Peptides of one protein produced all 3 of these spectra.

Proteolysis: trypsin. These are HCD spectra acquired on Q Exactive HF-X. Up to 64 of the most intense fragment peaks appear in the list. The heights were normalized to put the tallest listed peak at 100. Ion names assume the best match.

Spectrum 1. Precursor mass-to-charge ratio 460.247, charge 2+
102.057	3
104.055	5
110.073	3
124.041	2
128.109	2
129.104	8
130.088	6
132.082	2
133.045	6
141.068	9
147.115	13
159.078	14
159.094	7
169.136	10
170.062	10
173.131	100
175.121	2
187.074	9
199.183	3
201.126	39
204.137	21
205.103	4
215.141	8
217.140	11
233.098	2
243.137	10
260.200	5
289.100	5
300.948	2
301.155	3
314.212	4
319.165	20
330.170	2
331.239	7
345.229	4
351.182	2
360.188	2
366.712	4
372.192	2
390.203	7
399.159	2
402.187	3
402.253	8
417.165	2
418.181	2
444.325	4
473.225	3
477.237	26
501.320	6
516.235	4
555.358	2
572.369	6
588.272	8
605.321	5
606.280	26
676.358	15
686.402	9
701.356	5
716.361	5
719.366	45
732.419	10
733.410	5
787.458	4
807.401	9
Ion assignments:
- 102.057: immonium E
- 129.104: y1-H2O
- 130.088: y1-NH3
- 141.068: int SA-H2O
- 147.115: y1
- 159.078: int SA
- 173.131: a2
- 187.074: int AN(deam)
- 201.126: b2
- 204.137: y2
- 215.141: int LE-CO
- 243.137: int LE
- 301.155: y3-H2O
- 314.212: b3
- 319.165: y3
- 330.170: int LES
- 351.182: y7-H2O^2
- 360.188: y7^2
- 372.192: y4-H2O
- 390.203: y4
- 477.237: y5
- 588.272: y6-H2O
- 606.280: y6
- 701.356: y7-H2O
- 716.361: b7
- 719.366: y7
Peptide: SLLESAN(deam)GK
Probability correct: 99%

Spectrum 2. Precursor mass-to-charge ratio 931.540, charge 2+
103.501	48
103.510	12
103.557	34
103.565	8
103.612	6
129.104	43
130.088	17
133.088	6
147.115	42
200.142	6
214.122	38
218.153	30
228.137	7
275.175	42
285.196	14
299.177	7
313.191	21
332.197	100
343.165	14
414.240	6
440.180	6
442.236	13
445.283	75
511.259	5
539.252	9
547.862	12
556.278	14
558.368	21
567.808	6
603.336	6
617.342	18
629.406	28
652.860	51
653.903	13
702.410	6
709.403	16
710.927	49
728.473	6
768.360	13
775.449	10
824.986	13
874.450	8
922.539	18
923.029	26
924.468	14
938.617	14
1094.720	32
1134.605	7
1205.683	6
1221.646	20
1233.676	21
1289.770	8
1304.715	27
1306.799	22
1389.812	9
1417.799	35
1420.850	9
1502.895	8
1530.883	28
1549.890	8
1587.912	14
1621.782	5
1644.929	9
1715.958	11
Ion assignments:
- 129.104: y1-H2O
- 130.088: y1-NH3
- 147.115: y1
- 200.142: y2-H2O
- 214.122: b3
- 218.153: y2
- 228.137: int LGG
- 275.175: y3
- 285.196: a4
- 299.177: int LGGA
- 313.191: b4
- 332.197: y4
- 343.165: int VEN
- 414.240: a5
- 442.236: b5
- 445.283: y5
- 511.259: b10^2
- 539.252: b6-NH3
- 547.862: y11^2
- 556.278: b6
- 558.368: y6
- 567.808: b11^2
- 617.342: b12^2
- 629.406: y7
- 652.860: b13^2
- 653.903: y13^2
- 702.410: y14-NH3^2
- 709.403: b14^2
- 710.927: y14^2
- 728.473: y8
- 768.360: b8
- 775.449: y15^2
- 824.986: y16^2
- 922.539: precursor-H2O^2
- 923.029: precursor-NH3^2
- 924.468: b9
- 938.617: y10
- 1094.720: y11
- 1134.605: b11
- 1205.683: a12
- 1233.676: b12
- 1289.770: y13-NH3
- 1304.715: b13
- 1306.799: y13
- 1389.812: a14
- 1417.799: b14
- 1420.850: y14
- 1502.895: a15
- 1530.883: b15
- 1549.890: y15
- 1587.912: b16
- 1644.929: b17
- 1715.958: b18
Peptide: GGVVENPDRPLVAILGGAK
Probability correct: 99%

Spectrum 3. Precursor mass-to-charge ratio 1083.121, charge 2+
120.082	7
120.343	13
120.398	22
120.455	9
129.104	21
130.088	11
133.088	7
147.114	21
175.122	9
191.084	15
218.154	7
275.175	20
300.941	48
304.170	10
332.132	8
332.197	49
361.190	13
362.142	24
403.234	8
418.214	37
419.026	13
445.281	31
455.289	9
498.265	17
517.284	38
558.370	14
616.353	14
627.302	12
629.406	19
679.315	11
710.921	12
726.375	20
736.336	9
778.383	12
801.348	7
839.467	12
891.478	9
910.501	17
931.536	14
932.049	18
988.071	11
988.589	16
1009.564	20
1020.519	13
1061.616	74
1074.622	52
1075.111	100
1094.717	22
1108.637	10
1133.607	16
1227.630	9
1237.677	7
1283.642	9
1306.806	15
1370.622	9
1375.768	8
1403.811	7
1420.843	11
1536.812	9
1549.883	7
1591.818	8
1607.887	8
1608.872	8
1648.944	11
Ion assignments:
- 120.082: immonium F
- 129.104: y1-H2O
- 130.088: y1-NH3
- 147.114: y1
- 191.084: b1
- 218.154: y2
- 275.175: y3
- 304.170: b2
- 332.197: y4
- 361.190: b3
- 418.214: b4
- 445.281: y5
- 517.284: b5
- 558.370: y6
- 616.353: b6
- 629.406: y7
- 710.921: y14^2
- 931.536: y19^2
- 988.071: y20^2
- 1074.622: precursor-NH3^2
- 1094.717: y11
- 1227.630: b11
- 1306.806: y13
- 1403.811: y14-NH3
- 1420.843: y14
- 1536.812: b14
- 1549.883: y15
- 1607.887: b15
- 1648.944: y16
Peptide: (carb)-FIGGVVENPDRPLVAILGGAK
Probability correct: 90%

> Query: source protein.
Phosphoglycerate kinase (pgk, A0A5F0N648, Carnobacterium divergens).

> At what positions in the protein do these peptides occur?
FIGGVVENPDRPLVAILGGAK (182-202), GGVVENPDRPLVAILGGAK (184-202), SLLESANGK (253-261).

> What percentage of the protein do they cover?
The peptides cover 30 of the 394 residues, i.e. 8%.